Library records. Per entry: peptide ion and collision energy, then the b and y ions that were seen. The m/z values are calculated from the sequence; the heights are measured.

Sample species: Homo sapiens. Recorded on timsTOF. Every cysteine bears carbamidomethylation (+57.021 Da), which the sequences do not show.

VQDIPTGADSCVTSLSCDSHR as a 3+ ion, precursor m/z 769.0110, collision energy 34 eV
(1062.463, 100) <y9+>
(456.245, 99) <b4+>
(343.161, 97) <b3+>
(228.134, 84) <b2+>
(876.867, 81) <y16++>
(531.735, 79) <y9++>
(925.394, 78) <y17++>
(981.936, 69) <y18++>
(1039.449, 59) <y19++>
(826.344, 57) <y15++>
(581.269, 51) <y10++>
(797.833, 49) <y14++>
(761.299, 48) <y6+>
(1161.532, 42) <y10+>
(1103.479, 41) <y20++>
(897.431, 37) <b9+>
(674.267, 34) <y5+>
(874.384, 34) <y7+>
(711.367, 31) <b7+>
(961.416, 28) <y8+>
(1408.594, 27) <y12+>
(762.314, 26) <y13++>
(1651.680, 21) <y15+>

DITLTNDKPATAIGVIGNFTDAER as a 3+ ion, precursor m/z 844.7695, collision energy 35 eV
(812.451, 100) <b16++>
(511.749, 99) <y9++>
(706.375, 86) <b14++>
(755.909, 85) <b15++>
(591.273, 68) <y5+>
(1152.595, 67) <y22++>
(880.471, 66) <y17++>
(738.342, 51) <y6+>
(621.322, 47) <b12++>
(1045.529, 43) <y20++>
(1022.490, 39) <y9+>
(901.463, 38) <b8+>
(544.298, 35) <b5+>
(1178.580, 28) <y11+>
(1121.559, 26) <y10+>
(1170.600, 22) <b11+>
(852.385, 19) <y7+>
(909.406, 19) <y8+>

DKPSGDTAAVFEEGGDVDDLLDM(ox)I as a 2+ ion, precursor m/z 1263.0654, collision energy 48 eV
(850.386, 100) <y7+>
(279.137, 89) <y2+>
(772.347, 79) <b8+>
(1178.525, 76) <y11+>
(949.455, 69) <y8+>
(394.164, 68) <y3+>
(620.332, 61) <y5+>
(1089.521, 54) <b11+>
(600.262, 53) <b6+>
(843.384, 50) <b9+>
(428.214, 49) <b4+>
(942.453, 49) <b10+>
(1347.606, 46) <b13+>
(1218.564, 26) <b12+>
(1675.745, 25) <b17+>
(507.248, 19) <y4+>
(1583.678, 17) <y14+>

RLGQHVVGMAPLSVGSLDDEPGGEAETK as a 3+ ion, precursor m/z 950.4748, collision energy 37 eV
(723.406, 100) <b14++>
(967.002, 68) <b19++>
(525.287, 64) <b10++>
(1031.523, 62) <b20++>
(702.810, 54) <y14++>
(673.872, 53) <b13++>
(900.929, 53) <y18++>
(248.160, 52) <y2+>
(751.917, 48) <b15++>
(1147.475, 44) <y11+>
(917.421, 42) <y9+>
(790.468, 41) <b7+>
(448.240, 39) <y4+>
(691.400, 37) <b6+>
(691.326, 34) <y7+>
(1259.704, 34) <b12+>
(630.356, 32) <b12++>
(909.488, 30) <b18++>
(851.975, 28) <b17++>
(1049.567, 26) <b10+>
(1108.560, 26) <b22++>
(1404.613, 21) <y14+>
(788.378, 20) <y8+>
(1503.681, 19) <y15+>
(377.203, 17) <y3+>

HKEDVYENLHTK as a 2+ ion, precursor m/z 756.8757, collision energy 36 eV
(741.389, 100) <y6+>
(904.452, 97) <y7+>
(1015.448, 81) <b8+>
(266.161, 73) <b2+>
(772.362, 71) <b6+>
(510.231, 61) <b4+>
(1003.521, 59) <y8+>
(385.219, 56) <y3+>
(498.303, 56) <y4+>
(395.204, 54) <b3+>
(1118.548, 52) <y9+>
(1128.532, 52) <b9+>
(1247.590, 51) <y10+>
(1375.685, 47) <y11+>
(612.346, 45) <y5+>
(1265.591, 38) <b10+>
(609.299, 30) <b5+>
(901.405, 28) <b7+>

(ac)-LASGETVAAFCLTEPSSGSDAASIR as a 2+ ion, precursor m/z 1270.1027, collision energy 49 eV
(371.193, 100) <b4+>
(1149.525, 91) <b11+>
(700.351, 83) <b7+>
(601.283, 70) <b6+>
(500.235, 68) <b5+>
(989.494, 56) <b10+>
(1390.681, 52) <y14+>
(1047.506, 50) <y11+>
(1363.656, 48) <b13+>
(842.425, 47) <b9+>
(1550.712, 41) <y15+>
(771.388, 36) <b8+>
(776.390, 32) <y8+>

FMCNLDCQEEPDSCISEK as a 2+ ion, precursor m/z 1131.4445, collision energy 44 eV
(935.414, 100) <y8+>
(363.187, 81) <y3+>
(1327.475, 75) <b10+>
(1069.390, 70) <b8+>
(666.274, 64) <b5+>
(1198.433, 64) <b9+>
(1064.456, 53) <y9+>
(723.334, 45) <y6+>
(553.190, 44) <b4+>
(781.301, 40) <b6+>
(636.302, 34) <y5+>

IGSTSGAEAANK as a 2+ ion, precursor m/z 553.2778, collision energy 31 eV
(935.443, 100) <y10+>
(747.363, 96) <y8+>
(992.464, 86) <y11+>
(848.411, 78) <y9+>
(660.331, 66) <y7+>
(359.193, 62) <b4+>
(845.400, 59) <b10+>
(574.283, 55) <b7+>
(774.363, 55) <b9+>
(403.230, 54) <y4+>
(959.443, 51) <b11+>
(532.273, 46) <y5+>
(332.193, 41) <y3+>
(603.310, 24) <y6+>

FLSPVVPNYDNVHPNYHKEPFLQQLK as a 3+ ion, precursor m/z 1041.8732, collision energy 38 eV
(1241.119, 100) <y20++>
(1432.711, 87) <b24++>
(261.160, 84) <b2+>
(1132.567, 83) <b10+>
(821.441, 68) <y13++>
(1290.653, 61) <y21++>
(544.313, 59) <b5+>
(516.314, 57) <y4+>
(643.381, 56) <b6+>
(348.192, 54) <b3+>
(889.970, 39) <y14++>
(1388.714, 38) <y23++>

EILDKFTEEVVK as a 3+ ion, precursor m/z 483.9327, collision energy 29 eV
(474.292, 100) <y4+>
(547.790, 80) <y9++>
(490.277, 75) <y8++>
(604.332, 71) <y10++>
(851.451, 69) <y7+>
(246.181, 46) <y2+>
(345.250, 46) <y3+>
(603.335, 44) <y5+>
(979.546, 39) <y8+>
(660.874, 32) <y11++>
(704.383, 32) <y6+>
(746.408, 28) <b6+>
(1105.541, 26) <b9+>